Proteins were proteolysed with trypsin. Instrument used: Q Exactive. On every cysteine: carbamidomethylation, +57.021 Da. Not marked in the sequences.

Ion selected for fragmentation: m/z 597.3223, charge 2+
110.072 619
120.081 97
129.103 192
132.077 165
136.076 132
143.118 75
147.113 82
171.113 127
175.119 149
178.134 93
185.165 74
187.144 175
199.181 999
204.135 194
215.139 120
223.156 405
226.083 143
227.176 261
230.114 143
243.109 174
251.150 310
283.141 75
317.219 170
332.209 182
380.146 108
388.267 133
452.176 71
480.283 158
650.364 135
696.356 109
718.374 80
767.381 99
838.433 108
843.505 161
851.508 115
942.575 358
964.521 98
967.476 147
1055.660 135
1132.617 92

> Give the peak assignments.
129.103 y1-18, 136.076 immonium Y, 147.113 y1, 199.181 a2, 204.135 y2, 227.176 b2, 230.114 internal-AAS, 317.219 y3, 380.146 internal-SEY, 480.283 y4, 696.356 y6, 838.433 y8, 967.476 y9

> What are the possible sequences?
LIEAASEYLGK
Chance of being right: 0.99
Alternatives: none

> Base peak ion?
Peak m/z 199.181 -> a2: the first 2 residues (LI), charge 1+, minus CO.